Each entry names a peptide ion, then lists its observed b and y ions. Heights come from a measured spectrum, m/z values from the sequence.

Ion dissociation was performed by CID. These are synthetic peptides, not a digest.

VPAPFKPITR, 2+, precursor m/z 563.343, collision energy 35
175.119: I = 20 <y1>,
197.128: I = 90 <b2>,
268.166: I = 90 <b3>,
276.167: I = 20 <y2>,
365.218: I = 10 <b4>,
381.237: I = 20 <y6++>,
429.763: I = 919 <y7++>,
465.282: I = 519 <y8++>,
486.303: I = 290 <y4>,
512.287: I = 20 <b5>,
513.808: I = 999 <y9++>,
614.398: I = 100 <y5>,
640.382: I = 50 <b6>,
761.467: I = 70 <y6>,
858.520: I = 619 <y7>,
929.557: I = 260 <y8>,
951.566: I = 30 <b9>,
1026.609: I = 20 <y9>

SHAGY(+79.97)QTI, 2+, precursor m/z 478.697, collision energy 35
225.098: I = 30 <b2>,
233.150: I = 240 <y2>,
353.157: I = 20 <b4>,
361.208: I = 100 <y3>,
413.150: I = 779 <b7++>,
435.181: I = 40 <y7++>,
596.186: I = 150 <b5>,
604.238: I = 20 <y4>,
724.245: I = 490 <b6>,
732.296: I = 40 <y6>,
825.293: I = 999 <b7>

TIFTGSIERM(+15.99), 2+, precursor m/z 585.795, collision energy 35
166.053: I = 10 <y1>,
215.139: I = 230 <b2>,
322.154: I = 100 <y2>,
354.671: I = 10 <y6++>,
362.207: I = 120 <b3>,
451.197: I = 250 <y3>,
463.255: I = 140 <b4>,
478.729: I = 999 <y8++>,
503.272: I = 40 <b9++>,
520.277: I = 40 <b5>,
535.271: I = 10 <y9++>,
564.281: I = 130 <y4>,
607.309: I = 30 <b6>,
651.313: I = 170 <y5>,
708.334: I = 450 <y6>,
720.393: I = 50 <b7>,
809.382: I = 370 <y7>,
849.435: I = 40 <b8>,
956.451: I = 849 <y8>,
1005.536: I = 180 <b9>

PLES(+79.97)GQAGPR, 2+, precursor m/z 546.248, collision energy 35
211.144: I = 30 <b2>,
272.172: I = 10 <y2>,
329.193: I = 40 <y3>,
340.187: I = 20 <b3>,
400.230: I = 30 <y4>,
497.721: I = 999 <y9++>,
507.185: I = 20 <b4>,
528.289: I = 30 <y5>,
585.310: I = 40 <y6>,
752.309: I = 20 <y7>,
763.302: I = 10 <b7>,
881.351: I = 20 <y8>

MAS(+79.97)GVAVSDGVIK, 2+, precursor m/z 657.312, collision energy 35
203.085: I = 20 <b2>,
260.197: I = 40 <y2>,
359.265: I = 10 <y3>,
370.083: I = 40 <b3>,
394.729: I = 20 <y8++>,
416.287: I = 80 <y4>,
427.105: I = 10 <b4>,
472.774: I = 10 <y10++>,
526.173: I = 130 <b5>,
531.314: I = 80 <y5>,
591.792: I = 40 <y12++>,
597.210: I = 40 <b6>,
618.346: I = 629 <y6>,
696.279: I = 40 <b7>,
717.414: I = 320 <y7>,
788.451: I = 999 <y8>,
887.520: I = 50 <y9>,
898.338: I = 30 <b9>,
944.541: I = 100 <y10>,
1054.427: I = 20 <b11>,
1111.539: I = 60 <y11>,
1167.512: I = 30 <b12>

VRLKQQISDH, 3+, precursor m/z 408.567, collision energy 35
128.592: I = 50 <b2++>,
156.077: I = 509 <y1>,
236.114: I = 20 <y4++>,
249.182: I = 90 <b4++>,
256.177: I = 200 <b2>,
271.104: I = 110 <y2>,
300.143: I = 20 <y5++>,
313.211: I = 440 <b5++>,
358.136: I = 659 <y3>,
364.172: I = 70 <y6++>,
369.261: I = 240 <b3>,
377.240: I = 130 <b6++>,
428.220: I = 30 <y7++>,
433.782: I = 110 <b7++>,
471.220: I = 629 <y4>,
477.298: I = 70 <b8++>,
484.762: I = 140 <y8++>,
497.356: I = 879 <b4>,
534.812: I = 999 <b9++>,
562.812: I = 70 <y9++>,
599.278: I = 140 <y5>,
625.414: I = 120 <b5>,
727.337: I = 20 <y6>,
753.473: I = 30 <b6>

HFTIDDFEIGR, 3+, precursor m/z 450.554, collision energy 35
173.116: I = 31 <y3++>,
175.119: I = 123 <y1>,
232.140: I = 446 <y2>,
250.137: I = 31 <b4++>,
285.135: I = 92 <b2>,
307.650: I = 46 <b5++>,
311.171: I = 184 <y5++>,
345.224: I = 968 <y3>,
365.164: I = 138 <b6++>,
368.685: I = 77 <y6++>,
386.182: I = 77 <b3>,
426.198: I = 123 <y7++>,
438.698: I = 999 <b7++>,
474.267: I = 707 <y4>,
482.740: I = 31 <y8++>,
499.266: I = 138 <b4>,
503.219: I = 983 <b8++>,
533.264: I = 31 <y9++>,
559.761: I = 307 <b9++>,
588.272: I = 31 <b10++>,
614.293: I = 123 <b5>,
621.336: I = 61 <y5>,
729.320: I = 476 <b6>,
736.362: I = 31 <y6>,
876.389: I = 138 <b7>,
1005.431: I = 108 <b8>

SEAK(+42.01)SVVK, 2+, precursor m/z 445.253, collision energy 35
147.113: I = 40 <y1>,
217.082: I = 400 <b2>,
246.181: I = 40 <y2>,
288.119: I = 70 <b3>,
337.216: I = 80 <y6++>,
345.250: I = 20 <y3>,
401.737: I = 20 <y7++>,
432.282: I = 120 <y4>,
458.225: I = 50 <b4>,
545.257: I = 10 <b5>,
602.387: I = 160 <y5>,
644.325: I = 20 <b6>,
673.424: I = 999 <y6>,
743.393: I = 90 <b7>

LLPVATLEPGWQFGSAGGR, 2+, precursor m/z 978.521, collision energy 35
423.297: I = 20 <b4>,
447.231: I = 10 <y5>,
494.334: I = 20 <b5>,
504.252: I = 30 <y6>,
595.381: I = 80 <b6>,
651.321: I = 50 <y7>,
708.465: I = 100 <b7>,
731.857: I = 10 <y14++>,
767.376: I = 10 <y15++>,
779.379: I = 60 <y8>,
816.910: I = 30 <y16++>,
837.508: I = 340 <b8>,
865.436: I = 539 <y17++>,
921.979: I = 30 <y18++>,
934.561: I = 50 <b9>,
965.459: I = 20 <y9>,
991.582: I = 10 <b10>,
1022.480: I = 30 <y10>,
1119.533: I = 999 <y11>,
1177.662: I = 40 <b11>,
1248.576: I = 380 <y12>,
1305.720: I = 30 <b12>,
1361.660: I = 70 <y13>,
1452.789: I = 20 <b13>,
1462.707: I = 60 <y14>,
1533.745: I = 40 <y15>

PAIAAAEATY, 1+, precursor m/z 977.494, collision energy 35
282.181: I = 20 <b3>,
353.218: I = 60 <b4>,
424.255: I = 150 <b5>,
483.209: I = 10 <y4>,
495.293: I = 230 <b6>,
554.246: I = 20 <y5>,
624.335: I = 589 <b7>,
625.283: I = 60 <y6>,
695.372: I = 999 <b8>,
696.320: I = 90 <y7>,
796.420: I = 979 <b9>,
809.404: I = 30 <y8>

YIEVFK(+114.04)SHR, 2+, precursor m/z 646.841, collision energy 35
277.155: I = 290 <b2>,
312.178: I = 110 <y2>,
321.178: I = 30 <y4++>,
394.712: I = 100 <y5++>,
399.210: I = 460 <y3>,
406.197: I = 340 <b3>,
444.246: I = 160 <y6++>,
491.256: I = 20 <b7++>,
505.266: I = 130 <b4>,
508.767: I = 709 <y7++>,
565.309: I = 230 <y8++>,
641.348: I = 270 <y4>,
652.334: I = 20 <b5>,
788.416: I = 999 <y5>,
887.485: I = 579 <y6>,
894.472: I = 130 <b6>,
981.504: I = 50 <b7>,
1016.527: I = 629 <y7>,
1118.563: I = 120 <b8>

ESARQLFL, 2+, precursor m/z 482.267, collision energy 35
279.170: I = 888 <y2>,
288.119: I = 12 <b3>,
343.185: I = 49 <b6++>,
392.254: I = 49 <y3>,
416.719: I = 999 <b7++>,
417.745: I = 37 <y7++>,
444.220: I = 62 <b4>,
520.313: I = 49 <y4>,
572.279: I = 37 <b5>,
676.414: I = 37 <y5>,
685.363: I = 481 <b6>,
747.451: I = 37 <y6>,
832.431: I = 234 <b7>